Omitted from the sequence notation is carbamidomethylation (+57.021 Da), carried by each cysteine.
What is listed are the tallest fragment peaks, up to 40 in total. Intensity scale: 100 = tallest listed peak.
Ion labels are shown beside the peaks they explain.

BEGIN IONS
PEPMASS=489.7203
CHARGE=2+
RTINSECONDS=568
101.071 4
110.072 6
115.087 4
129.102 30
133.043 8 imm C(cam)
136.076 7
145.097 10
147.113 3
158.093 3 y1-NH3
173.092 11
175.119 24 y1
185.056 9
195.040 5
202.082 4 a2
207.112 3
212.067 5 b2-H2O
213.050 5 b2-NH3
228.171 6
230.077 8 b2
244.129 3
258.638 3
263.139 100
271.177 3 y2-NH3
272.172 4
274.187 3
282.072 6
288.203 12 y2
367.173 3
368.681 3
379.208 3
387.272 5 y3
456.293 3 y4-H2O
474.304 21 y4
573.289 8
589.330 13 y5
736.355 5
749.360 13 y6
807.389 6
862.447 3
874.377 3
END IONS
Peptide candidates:
* DNCDSVIR, probability 0.99
PTMs: only the fixed ones | Chemical formula: C37H63N13O16S | Explained intensity: 33% | Backbone bonds with an ion: 6 of 7 | Residues whose order the peaks leave open: D1-N2

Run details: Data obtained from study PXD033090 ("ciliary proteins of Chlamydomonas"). Sample origin: Chlamydomonas reinhardtii. Recorded for this sample: strain: 21gr (CC-1690, mt+); genotype: wild type; material: cilia. Proteins were proteolysed with trypsin. MS2 spectra: HCD, acquired on Q Exactive HF.